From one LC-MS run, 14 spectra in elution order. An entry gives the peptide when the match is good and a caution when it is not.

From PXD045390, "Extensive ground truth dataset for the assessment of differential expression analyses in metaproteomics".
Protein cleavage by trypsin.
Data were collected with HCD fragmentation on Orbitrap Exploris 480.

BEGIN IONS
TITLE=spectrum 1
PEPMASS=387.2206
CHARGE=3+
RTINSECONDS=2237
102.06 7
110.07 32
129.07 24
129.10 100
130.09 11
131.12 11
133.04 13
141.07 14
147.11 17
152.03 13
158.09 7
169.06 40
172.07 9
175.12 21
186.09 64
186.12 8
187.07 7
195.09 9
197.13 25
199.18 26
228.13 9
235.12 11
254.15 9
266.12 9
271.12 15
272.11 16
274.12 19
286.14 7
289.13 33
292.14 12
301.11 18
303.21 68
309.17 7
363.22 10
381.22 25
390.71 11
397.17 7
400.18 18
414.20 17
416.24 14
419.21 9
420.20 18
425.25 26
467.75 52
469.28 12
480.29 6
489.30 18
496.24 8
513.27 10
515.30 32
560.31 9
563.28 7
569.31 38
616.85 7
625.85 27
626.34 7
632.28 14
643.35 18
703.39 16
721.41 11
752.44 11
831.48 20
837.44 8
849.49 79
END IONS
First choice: VNVK(+57.02)VTEGTR 30%; or LGDQVIEASVK isolated at M+1 15%
Another sequence also explains some of the peaks.
Observed mass: 1158.640 Da
Labelled peaks, assuming the first: y1 at 175.12, y5 at 563.28, y1-NH3 at 158.09, b4-H2O at 480.29, a2 at 186.12, E immonium at 102.06

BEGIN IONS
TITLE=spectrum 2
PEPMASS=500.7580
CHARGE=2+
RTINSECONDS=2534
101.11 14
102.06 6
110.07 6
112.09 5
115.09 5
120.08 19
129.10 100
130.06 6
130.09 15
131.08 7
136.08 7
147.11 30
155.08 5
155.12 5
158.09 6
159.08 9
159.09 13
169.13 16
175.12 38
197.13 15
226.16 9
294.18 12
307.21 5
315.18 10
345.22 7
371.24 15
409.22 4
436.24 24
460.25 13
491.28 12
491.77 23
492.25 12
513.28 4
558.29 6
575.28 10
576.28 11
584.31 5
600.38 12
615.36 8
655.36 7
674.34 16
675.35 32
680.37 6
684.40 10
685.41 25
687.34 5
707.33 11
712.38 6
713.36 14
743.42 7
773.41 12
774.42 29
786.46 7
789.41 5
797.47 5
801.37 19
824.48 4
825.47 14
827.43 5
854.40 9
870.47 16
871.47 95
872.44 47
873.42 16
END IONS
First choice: KANETYFK 80%
Observed mass: 999.501 Da
Labelled peaks: y1 at 147.11, y2 at 294.18, y4 at 558.29, y5 at 687.34, y6 at 801.37, b6 at 707.33, b7 at 854.40, y1-H2O at 129.10, y1-NH3 at 130.09, a1 at 101.11, E immonium at 102.06, F immonium at 120.08, Y immonium at 136.08

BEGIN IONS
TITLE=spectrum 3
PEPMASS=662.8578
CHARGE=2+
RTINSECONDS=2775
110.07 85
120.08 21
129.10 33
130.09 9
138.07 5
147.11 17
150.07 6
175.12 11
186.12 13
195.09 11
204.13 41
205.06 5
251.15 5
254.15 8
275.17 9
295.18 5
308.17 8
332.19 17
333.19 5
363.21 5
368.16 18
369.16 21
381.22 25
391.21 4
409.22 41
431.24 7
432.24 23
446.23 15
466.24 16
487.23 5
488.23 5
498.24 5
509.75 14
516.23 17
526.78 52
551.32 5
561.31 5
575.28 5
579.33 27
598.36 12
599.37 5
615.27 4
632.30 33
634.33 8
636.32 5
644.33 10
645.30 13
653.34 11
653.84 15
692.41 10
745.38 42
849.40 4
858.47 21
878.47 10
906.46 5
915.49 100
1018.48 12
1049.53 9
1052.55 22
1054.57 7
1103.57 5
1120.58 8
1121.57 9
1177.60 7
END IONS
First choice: GTIHGIIGENGAGK isolated at M+1 99%
Molecular formula: C56H94N18O19 | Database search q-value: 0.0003 | Observed mass: 1323.701 Da (M+1 peak)
Labelled peaks: y1 at 147.11, y2 at 204.13, y3 at 275.17, y4 at 332.19, y5 at 446.23, y6 at 575.28, y7 at 632.30, y8 at 745.38, y9 at 858.47, y10 at 915.49, y11 at 1052.55, y11^2 at 526.78, b4 at 409.22, b5 at 466.24, b6 at 579.33, b7 at 692.41, b9 at 878.47, b11 at 1049.53, b12 at 1120.58, b13 at 1177.60, y1-H2O at 129.10, y1-NH3 at 130.09, y2-H2O at 186.12, y7-NH3 at 615.27, b3-H2O at 254.15, b4-H2O at 391.21, b6-H2O at 561.31, a4 at 381.22, prec-H2O^2 at 653.34, prec-NH3^2 at 653.84, int(HG) at 195.09, int(IH) at 251.15, int(IHG) at 308.17, H immonium at 110.07, b12 13C at 1121.57

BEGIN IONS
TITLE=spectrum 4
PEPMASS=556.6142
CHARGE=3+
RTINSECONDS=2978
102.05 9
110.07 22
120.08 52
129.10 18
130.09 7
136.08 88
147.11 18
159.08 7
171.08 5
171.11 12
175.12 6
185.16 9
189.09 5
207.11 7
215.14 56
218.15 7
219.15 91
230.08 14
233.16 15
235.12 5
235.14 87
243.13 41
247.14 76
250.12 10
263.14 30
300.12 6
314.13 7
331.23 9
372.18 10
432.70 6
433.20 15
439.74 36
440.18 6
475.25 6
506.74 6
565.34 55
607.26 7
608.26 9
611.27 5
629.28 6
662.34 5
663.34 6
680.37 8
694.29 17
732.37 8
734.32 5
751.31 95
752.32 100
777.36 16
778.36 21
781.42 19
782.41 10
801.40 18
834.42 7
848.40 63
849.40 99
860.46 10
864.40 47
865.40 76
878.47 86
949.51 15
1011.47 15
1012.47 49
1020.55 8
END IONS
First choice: LEESTSAAPTDPHALK isolated at M+1 99%
Molecular formula: C71H115N19O27 | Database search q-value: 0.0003 | Observed mass: 1666.821 Da (M+1 peak)
Labelled peaks: y1 at 147.11, y3 at 331.23, y5 at 565.34, y6 at 680.37, y7 at 781.42, y8 at 878.47, y8^2 at 439.74, y9 at 949.51, y10 at 1020.55, b2 at 243.13, b3 at 372.18, y1-H2O at 129.10, y1-NH3 at 130.09, y8-H2O at 860.46, b6-H2O at 629.28, a2 at 215.14, int(PTD) at 314.13, E immonium at 102.05, H immonium at 110.07

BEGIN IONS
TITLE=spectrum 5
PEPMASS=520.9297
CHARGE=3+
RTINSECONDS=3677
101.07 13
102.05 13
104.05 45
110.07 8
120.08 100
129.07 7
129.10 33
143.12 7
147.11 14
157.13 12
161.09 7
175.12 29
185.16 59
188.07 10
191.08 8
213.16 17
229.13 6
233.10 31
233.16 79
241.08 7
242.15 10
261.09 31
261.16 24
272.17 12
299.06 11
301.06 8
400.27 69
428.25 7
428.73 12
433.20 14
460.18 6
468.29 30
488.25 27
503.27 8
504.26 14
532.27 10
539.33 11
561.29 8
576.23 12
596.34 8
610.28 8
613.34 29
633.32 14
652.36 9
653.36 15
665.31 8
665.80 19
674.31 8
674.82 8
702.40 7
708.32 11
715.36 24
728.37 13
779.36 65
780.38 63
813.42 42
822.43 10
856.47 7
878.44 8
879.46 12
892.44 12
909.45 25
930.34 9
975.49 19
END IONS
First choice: VLQEDPSEFDPRK isolated at M+1 99%
Molecular formula: C68H106N18O24 | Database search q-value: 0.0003 | Observed mass: 1559.767 Da (M+1 peak)
Labelled peaks: y1 at 147.11, y3 at 400.27, y7 at 878.44, y8 at 975.49, y8^2 at 488.25, y10^2 at 610.28, y11^2 at 674.31, b2 at 213.16, y1-H2O at 129.10, y11-NH3^2 at 665.80, b6-NH3 at 665.31, a2 at 185.16, int(PSEFD) at 576.23, Q immonium at 101.07, E immonium at 102.05, F immonium at 120.08, y11^2 13C at 674.82

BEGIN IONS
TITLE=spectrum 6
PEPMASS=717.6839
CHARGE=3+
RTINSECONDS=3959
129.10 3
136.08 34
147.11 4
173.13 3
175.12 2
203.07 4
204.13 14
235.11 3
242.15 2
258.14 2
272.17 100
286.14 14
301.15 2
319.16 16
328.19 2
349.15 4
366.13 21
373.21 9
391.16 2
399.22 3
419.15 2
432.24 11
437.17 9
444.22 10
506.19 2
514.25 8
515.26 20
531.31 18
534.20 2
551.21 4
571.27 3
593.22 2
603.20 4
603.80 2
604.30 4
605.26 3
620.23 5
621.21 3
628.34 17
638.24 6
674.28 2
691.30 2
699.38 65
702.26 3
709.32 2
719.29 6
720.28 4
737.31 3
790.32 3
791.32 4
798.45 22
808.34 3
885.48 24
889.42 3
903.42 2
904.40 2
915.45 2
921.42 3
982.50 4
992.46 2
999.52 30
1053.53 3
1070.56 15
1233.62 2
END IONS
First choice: GALYHYADNLQRPYDPEK isolated at M+1 25%
Observed mass: 2150.030 Da (M+1 peak)
Labelled peaks: y1 at 147.11, y3 at 373.21, b3 at 242.15, b15^2 at 889.42, y1-H2O at 129.10, y2-H2O at 258.14, y7-NH3^2 at 444.22, Y immonium at 136.08

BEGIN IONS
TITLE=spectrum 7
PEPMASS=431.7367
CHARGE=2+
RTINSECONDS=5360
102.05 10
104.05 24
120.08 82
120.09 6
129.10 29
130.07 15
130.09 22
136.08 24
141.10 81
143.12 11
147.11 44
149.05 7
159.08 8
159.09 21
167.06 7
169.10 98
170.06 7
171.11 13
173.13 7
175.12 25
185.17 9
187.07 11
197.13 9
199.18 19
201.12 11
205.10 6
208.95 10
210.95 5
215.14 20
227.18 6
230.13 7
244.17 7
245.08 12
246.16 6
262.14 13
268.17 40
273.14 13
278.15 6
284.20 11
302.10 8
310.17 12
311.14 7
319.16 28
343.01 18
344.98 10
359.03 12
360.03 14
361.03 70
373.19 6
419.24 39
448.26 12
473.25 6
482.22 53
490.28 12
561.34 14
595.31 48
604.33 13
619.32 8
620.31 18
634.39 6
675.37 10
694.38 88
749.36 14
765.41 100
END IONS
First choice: PAVIYGDK 99%
Molecular formula: C40H63N9O12 | Precursor mass error: -0.9 ppm | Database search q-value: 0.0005 | Observed mass: 861.459 Da
Labelled peaks: y1 at 147.11, y2 at 262.14, y3 at 319.16, y4 at 482.22, y5 at 595.31, y6 at 694.38, y7 at 765.41, b2 at 169.10, b3 at 268.17, y1-H2O at 129.10, y1-NH3 at 130.09, a2 at 141.10, int(AV-CO) at 143.12, int(AV) at 171.11, int(AVI) at 284.20, Y immonium at 136.08

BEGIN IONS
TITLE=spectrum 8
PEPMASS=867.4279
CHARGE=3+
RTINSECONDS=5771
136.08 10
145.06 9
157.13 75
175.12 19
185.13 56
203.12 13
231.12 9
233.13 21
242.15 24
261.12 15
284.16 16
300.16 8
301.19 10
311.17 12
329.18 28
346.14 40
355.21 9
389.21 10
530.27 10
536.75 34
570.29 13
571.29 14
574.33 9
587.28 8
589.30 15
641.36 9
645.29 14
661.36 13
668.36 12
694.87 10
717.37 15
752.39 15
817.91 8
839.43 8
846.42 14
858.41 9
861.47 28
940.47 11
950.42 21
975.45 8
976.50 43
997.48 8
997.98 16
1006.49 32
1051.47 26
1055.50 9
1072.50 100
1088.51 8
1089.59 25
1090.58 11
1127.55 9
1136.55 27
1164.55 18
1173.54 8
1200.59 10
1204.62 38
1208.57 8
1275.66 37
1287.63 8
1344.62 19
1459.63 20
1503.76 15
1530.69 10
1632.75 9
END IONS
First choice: ALGSPYPLGLTAN(+0.98)GNTPEEFNTHAK 98%
Molecular formula: C115H174N30O39 | Precursor mass error: +2.5 ppm | Observed mass: 2599.262 Da
Labelled peaks: y3 at 355.21, y5 at 570.29, y6 at 717.37, y7 at 846.42, y8 at 975.45, y9 at 1072.50, y9^2 at 536.75, y10^2 at 587.28, y12 at 1344.62, y13 at 1459.63, y14 at 1530.69, y19^2 at 1006.49, y21^2 at 1136.55, y23^2 at 1208.57, b2 at 185.13, b3 at 242.15, b4 at 329.18, b6 at 589.30, y19-H2O^2 at 997.48, y19-NH3^2 at 997.98, y21-H2O^2 at 1127.55, b4-H2O at 311.17, b6-H2O at 571.29, a2 at 157.13, a4 at 301.19, int(GS) at 145.06, int(PY-CO) at 233.13, int(PY) at 261.12, int(PYPLGL) at 641.36, Y immonium at 136.08

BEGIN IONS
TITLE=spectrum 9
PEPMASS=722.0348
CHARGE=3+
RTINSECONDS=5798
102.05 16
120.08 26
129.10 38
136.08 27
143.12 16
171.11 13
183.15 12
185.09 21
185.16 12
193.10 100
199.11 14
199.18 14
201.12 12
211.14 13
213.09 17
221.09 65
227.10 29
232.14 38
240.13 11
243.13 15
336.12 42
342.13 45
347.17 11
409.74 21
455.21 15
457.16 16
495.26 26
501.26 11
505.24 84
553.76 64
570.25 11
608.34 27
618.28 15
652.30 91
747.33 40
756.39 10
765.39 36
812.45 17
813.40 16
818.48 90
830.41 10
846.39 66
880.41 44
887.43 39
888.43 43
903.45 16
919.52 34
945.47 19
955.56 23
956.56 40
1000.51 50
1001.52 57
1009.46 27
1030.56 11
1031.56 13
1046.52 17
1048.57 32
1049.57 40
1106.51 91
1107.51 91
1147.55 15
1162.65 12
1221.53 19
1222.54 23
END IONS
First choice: EKLAAQDFLTTVVEQDNNK isolated at M+1 90%
Molecular formula: C93H151N25O34 | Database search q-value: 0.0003 | Observed mass: 2163.083 Da (M+1 peak)
Labelled peaks: y5 at 618.28, y6 at 747.33, y7 at 846.39, y8 at 945.47, y9 at 1046.52, y10 at 1147.55, b7 at 756.39, b8 at 903.45, y1-H2O at 129.10, y16-NH3^2 at 888.43, b2-H2O at 240.13, a1 at 102.05, F immonium at 120.08

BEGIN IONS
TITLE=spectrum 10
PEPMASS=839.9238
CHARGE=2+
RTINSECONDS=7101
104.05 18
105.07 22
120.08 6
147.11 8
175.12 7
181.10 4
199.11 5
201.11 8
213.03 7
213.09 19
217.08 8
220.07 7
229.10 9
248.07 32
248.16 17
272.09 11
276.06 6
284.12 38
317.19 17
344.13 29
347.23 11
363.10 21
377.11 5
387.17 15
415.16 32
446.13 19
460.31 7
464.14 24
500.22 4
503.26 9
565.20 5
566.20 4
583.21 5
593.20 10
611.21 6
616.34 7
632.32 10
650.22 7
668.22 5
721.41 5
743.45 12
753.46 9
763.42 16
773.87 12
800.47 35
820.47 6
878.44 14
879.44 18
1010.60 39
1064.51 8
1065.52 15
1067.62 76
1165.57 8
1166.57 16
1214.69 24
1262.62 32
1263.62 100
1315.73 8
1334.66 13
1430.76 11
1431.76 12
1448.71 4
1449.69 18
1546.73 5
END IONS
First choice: SC(+57.02)DTFGPIGPWLVTK isolated at M+1 99%
Molecular formula: C77H116N18O22S | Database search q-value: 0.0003 | Observed mass: 1677.833 Da (M+1 peak)
Labelled peaks: y1 at 147.11, y2 at 248.16, y3 at 347.23, y4 at 460.31, y6 at 743.45, y7 at 800.47, y9 at 1010.60, y10 at 1067.62, y11 at 1214.69, y12 at 1315.73, y13 at 1430.76, b2 at 248.07, b3 at 363.10, b4 at 464.14, b5 at 611.21, b4-H2O at 446.13, b5-H2O at 593.20, b6-H2O at 650.22, a2 at 220.07, a5 at 583.21, int(C(+57.02)DT) at 377.11, F immonium at 120.08, y13 13C at 1431.76

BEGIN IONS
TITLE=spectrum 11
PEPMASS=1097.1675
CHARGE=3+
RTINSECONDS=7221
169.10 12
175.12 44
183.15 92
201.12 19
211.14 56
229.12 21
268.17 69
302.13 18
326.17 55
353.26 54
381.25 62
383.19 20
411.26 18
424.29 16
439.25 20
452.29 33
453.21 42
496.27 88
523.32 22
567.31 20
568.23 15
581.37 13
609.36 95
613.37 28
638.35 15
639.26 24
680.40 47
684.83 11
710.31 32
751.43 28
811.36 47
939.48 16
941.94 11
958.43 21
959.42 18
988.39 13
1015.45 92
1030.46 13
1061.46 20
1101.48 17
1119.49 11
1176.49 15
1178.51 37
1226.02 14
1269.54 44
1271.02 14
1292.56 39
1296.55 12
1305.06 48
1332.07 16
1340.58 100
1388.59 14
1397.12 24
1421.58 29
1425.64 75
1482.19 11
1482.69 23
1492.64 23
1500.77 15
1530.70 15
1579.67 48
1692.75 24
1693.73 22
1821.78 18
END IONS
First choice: LDPLGIAASVDDYHELSAENYGFTAADYDR isolated at M+1 99%
Molecular formula: C145H210N36O52 | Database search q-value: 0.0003 | Observed mass: 3288.481 Da (M+1 peak)
Labelled peaks: y1 at 175.12, y3 at 453.21, y4 at 568.23, y5 at 639.26, y6 at 710.31, y7 at 811.36, y8 at 958.43, y9 at 1015.45, y10 at 1178.51, y11 at 1292.56, y12 at 1421.58, y13 at 1492.64, y14 at 1579.67, y15 at 1692.75, y16 at 1821.78, y18^2 at 1061.46, y20^2 at 1176.49, y21^2 at 1226.02, y22^2 at 1269.54, y23^2 at 1305.06, y24^2 at 1340.58, y25^2 at 1397.12, y26^2 at 1425.64, y27^2 at 1482.19, y28^2 at 1530.70, b2 at 229.12, b3 at 326.17, b4 at 439.25, b5 at 496.27, b6 at 609.36, b7 at 680.40, b8 at 751.43, y23-NH3^2 at 1296.55, y24-NH3^2 at 1332.07, y25-NH3^2 at 1388.59, a2 at 201.12, a4 at 411.26, a6 at 581.37, int(PL-CO) at 183.15, int(PL) at 211.14, int(PLG) at 268.17, int(SVD) at 302.13, int(PLGI) at 381.25, int(DPLG) at 383.19, int(PLGIA) at 452.29, int(PLGIAA) at 523.32, y27^2 13C at 1482.69

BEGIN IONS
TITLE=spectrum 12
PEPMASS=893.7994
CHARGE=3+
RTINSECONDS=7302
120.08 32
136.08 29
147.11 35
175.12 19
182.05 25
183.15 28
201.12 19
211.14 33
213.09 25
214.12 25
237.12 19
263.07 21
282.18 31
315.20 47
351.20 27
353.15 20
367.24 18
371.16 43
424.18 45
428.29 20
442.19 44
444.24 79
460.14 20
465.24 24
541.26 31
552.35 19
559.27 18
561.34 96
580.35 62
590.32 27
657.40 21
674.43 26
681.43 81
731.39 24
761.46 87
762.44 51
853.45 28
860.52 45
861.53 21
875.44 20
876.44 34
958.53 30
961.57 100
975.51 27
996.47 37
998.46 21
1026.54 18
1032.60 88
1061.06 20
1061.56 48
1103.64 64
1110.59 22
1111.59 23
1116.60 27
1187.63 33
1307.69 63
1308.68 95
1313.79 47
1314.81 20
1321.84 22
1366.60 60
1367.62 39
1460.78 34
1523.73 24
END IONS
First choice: ETASAVTASGVPSDAPLAATVSLPLGFK + a sodium ion in place of a proton (+21.982 Da) (site open) 40%
Observed mass: 2678.376 Da
Labelled peaks: y1 at 147.11, y3 at 351.20, y5 at 561.34, y6 at 674.43, y7 at 761.46, y8 at 860.52, y9 at 961.57, y10 at 1032.60, y11 at 1103.64, y13 at 1313.79, y13^2 at 657.40, y17^2 at 853.45, y22^2 at 1061.06, y23^2 at 1110.59, b6 at 559.27, b15 at 1366.60, b2-H2O at 213.09, b4-H2O at 371.16, b5-H2O at 442.19, b6-H2O at 541.26, int(PL-CO) at 183.15, int(VT) at 201.12, int(PL) at 211.14, int(APL) at 282.18, F immonium at 120.08, y22^2 13C at 1061.56

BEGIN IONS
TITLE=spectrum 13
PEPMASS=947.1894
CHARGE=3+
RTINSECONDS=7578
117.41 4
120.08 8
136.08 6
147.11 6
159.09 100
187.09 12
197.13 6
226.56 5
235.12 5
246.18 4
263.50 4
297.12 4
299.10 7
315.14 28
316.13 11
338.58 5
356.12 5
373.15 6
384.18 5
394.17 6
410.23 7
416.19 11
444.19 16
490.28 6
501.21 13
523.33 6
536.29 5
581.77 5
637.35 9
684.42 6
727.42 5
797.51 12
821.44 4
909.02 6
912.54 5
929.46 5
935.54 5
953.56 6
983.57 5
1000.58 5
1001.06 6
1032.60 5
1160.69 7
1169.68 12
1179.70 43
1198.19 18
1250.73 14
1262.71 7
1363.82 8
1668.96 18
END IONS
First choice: GAWEGPGALALFPHALAPVADLPVLEVK isolated at M+1 99%
Molecular formula: C135H208N32O35 | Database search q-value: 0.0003 | Observed mass: 2838.546 Da (M+1 peak)
Labelled peaks: y1 at 147.11, y2 at 246.18, y6 at 684.42, y7 at 797.51, y8 at 912.54, y9 at 983.57, y11 at 1179.70, y12 at 1250.73, y13 at 1363.82, y16 at 1668.96, y19^2 at 1000.58, y23^2 at 1169.68, y24^2 at 1198.19, y25^2 at 1262.71, b3 at 315.14, b4 at 444.19, b5 at 501.21, y23-H2O^2 at 1160.69, b17-H2O^2 at 821.44, a4 at 416.19, int(PV) at 197.13, int(PH) at 235.12, int(WE) at 316.13, int(WEG) at 373.15, int(PHALA) at 490.28, F immonium at 120.08, W immonium at 159.09

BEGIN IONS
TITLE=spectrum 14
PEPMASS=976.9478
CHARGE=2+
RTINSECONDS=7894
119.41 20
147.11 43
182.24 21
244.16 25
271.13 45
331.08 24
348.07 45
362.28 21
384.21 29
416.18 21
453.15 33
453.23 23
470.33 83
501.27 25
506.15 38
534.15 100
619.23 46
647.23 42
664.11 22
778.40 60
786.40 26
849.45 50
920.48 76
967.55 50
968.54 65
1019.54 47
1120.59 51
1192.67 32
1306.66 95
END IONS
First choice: C(+39.99)GM(+15.99)WIDATVAASFVSNPK 75%
Observed mass: 1951.881 Da
Labelled peaks: y1 at 147.11, y2 at 244.16, y7 at 778.40, y8 at 849.45, y9 at 920.48, y10 at 1019.54, y11 at 1120.59, y13 at 1306.66, b3 at 348.07, b4 at 534.15, b5 at 647.23, y10-H2O^2 at 501.27, a4 at 506.15, a5 at 619.23